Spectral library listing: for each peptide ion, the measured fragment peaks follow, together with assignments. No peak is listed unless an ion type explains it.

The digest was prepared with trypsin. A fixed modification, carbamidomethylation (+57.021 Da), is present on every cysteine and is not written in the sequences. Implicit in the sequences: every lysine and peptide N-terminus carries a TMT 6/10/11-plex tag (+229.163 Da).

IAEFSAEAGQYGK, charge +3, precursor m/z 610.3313
120.080[73] (immonium F)
136.075[64] (immonium Y)
173.090[13] (AE-CO internal)
183.076[7] (AE-H2O internal)
186.086[36] (GQ internal)
201.085[45] (AE internal)
207.113[5] (FS-CO internal)
217.097[20] (FS-H2O internal)
230.170[66] (intact tag)
235.106[8] (FS internal)
343.251[7] (b1)
376.274[30] (y1)
414.290[18] (b2)
433.297[71] (y2)
543.333[57] (b3)
596.358[100] (y3)
690.399[39] (b4)
707.392[17] (y4-NH3)
724.418[21] (y4)
759.428[30] (b5-H2O)
764.408[8] (y5-NH3)
777.434[54] (b5)
781.436[34] (y5)
830.453[10] (b6-H2O)
848.472[49] (b6)
852.480[14] (y6)
977.516[51] (b7)
1048.553[9] (b8)
1105.573[15] (b9)
Certainty: 0.99

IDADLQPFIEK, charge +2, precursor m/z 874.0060
120.080[4] (immonium F)
187.072[6] (DA internal)
230.171[48] (intact tag)
315.256[7] (a1)
343.253[8] (b1)
376.275[15] (y1)
458.281[48] (b2)
505.317[27] (y2)
529.324[9] (b3)
644.342[85] (b4)
757.429[42] (b5)
765.471[14] (y4)
857.492[17] (a6)
862.523[100] (y5)
865.498[42] (prec-NH3²⁺)
885.486[86] (b6)
990.583[29] (y6)
1103.667[21] (y7)
1218.693[4] (y8)
1242.687[8] (b9)
1289.729[20] (y9)
1404.753[8] (y10)
Certainty: 0.99

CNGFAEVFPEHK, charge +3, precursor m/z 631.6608
110.070[21] (immonium H)
120.080[100] (immonium F)
133.043[3] (immonium C(cam))
173.092[4] (AE-CO internal)
201.088[10] (AE internal)
230.169[20] (intact tag)
257.169[5] (y2²⁺)
312.686[4] (y3-H2O²⁺)
321.692[3] (y3²⁺)
370.218[8] (y4²⁺)
376.275[13] (y1)
443.750[7] (y5²⁺)
504.238[3] (b2)
513.333[22] (y2)
561.264[10] (b3)
624.362[5] (y3-H2O)
625.991[2] (prec-NH3³⁺)
642.377[17] (y3)
680.334[5] (a4)
708.334[22] (b4)
721.417[3] (y4-H2O)
739.429[56] (y4)
751.370[2] (a5)
779.370[24] (b5)
880.416[5] (a6)
886.494[11] (y5)
908.409[47] (b6)
979.483[6] (a7)
985.555[2] (y6)
1007.479[19] (b7)
1154.551[6] (b8)
Certainty: 0.99

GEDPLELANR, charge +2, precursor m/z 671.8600
158.091[19] (y1-NH3)
175.118[49] (y1)
230.170[23] (intact tag)
272.133[4] (y2-NH3)
287.190[7] (b1)
360.194[5] (y3)
388.243[4] (a2)
416.233[4] (b2)
473.279[5] (y4)
531.259[92] (b3)
602.322[4] (y5)
628.308[5] (b4)
638.348[4] (PLELAN internal)
663.348[22] (prec-NH3²⁺)
741.394[20] (b5)
794.447[4] (y7-H2O)
812.461[100] (y7)
842.443[11] (a6)
870.437[27] (b6)
910.457[4] (y8-NH3)
1056.529[7] (y9)
Certainty: 0.99

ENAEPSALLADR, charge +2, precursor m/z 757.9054
157.096[2] (PS-CO internal)
158.092[6] (y1-NH3)
167.079[6] (PS-H2O internal)
175.118[100] (y1)
176.123[2] (y1 M+1)
185.092[2] (PS internal)
230.169[17] (intact tag)
331.218[2] (a1)
457.239[6] (y4-NH3)
473.252[9] (b2)
516.293[9] (a3)
544.292[11] (b3)
570.322[3] (y5-NH3)
587.348[2] (y5)
673.333[20] (b4)
745.411[5] (y7)
748.899[2] (prec-H2O²⁺)
842.474[13] (y8)
928.450[8] (b7)
953.499[3] (y9-H2O)
971.519[3] (y9)
1042.554[2] (y10)
1136.601[2] (b9-H2O)
1154.632[2] (b9)
1156.596[5] (y11)
1340.686[4] (b11)
1341.683[4] (b11 M+1)
Certainty: 0.99